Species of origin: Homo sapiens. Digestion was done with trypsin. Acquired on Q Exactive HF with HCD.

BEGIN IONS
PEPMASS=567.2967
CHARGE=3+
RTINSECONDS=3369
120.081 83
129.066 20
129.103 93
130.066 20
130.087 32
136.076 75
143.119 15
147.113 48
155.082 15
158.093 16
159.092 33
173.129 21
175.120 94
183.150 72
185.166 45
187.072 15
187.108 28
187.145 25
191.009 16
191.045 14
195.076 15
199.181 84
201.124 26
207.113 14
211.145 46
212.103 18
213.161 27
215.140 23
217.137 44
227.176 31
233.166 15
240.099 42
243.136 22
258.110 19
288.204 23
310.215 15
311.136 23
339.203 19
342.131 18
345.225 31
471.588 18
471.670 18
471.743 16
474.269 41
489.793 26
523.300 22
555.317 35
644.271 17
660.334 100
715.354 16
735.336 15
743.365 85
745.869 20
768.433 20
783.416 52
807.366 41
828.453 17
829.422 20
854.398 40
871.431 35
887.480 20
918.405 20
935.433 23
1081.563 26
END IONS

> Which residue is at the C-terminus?
R, arginine.

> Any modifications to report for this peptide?
Yes, the peptide carries oxidation on M9.

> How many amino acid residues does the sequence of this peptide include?
It has 15 residues.

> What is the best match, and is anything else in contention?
{"LIEQAPIQM(+15.99)GEEAVR": "99%"}

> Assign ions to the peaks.
  175.12 y1
  345.23 y3
  474.27 y4
  660.33 y6
  807.37 y7
  935.43 y8
  227.18 b2
  555.32 b5
  158.09 y1-NH3
  871.43 y8-CH4SO
  918.41 y8-NH3
  1081.56 y10-CH4SO
  199.18 a2
  339.20 PIQ internal

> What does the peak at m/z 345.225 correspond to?
Peak m/z 345.225 -> y3: the last 3 residues (AVR), charge 1+.

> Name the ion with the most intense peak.
m/z 660.334 is due to y6, that is, the last 6 residues (GEEAVR), charge 1+.

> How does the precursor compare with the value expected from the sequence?
+4.2 ppm, based on a calculated m/z of 567.2943.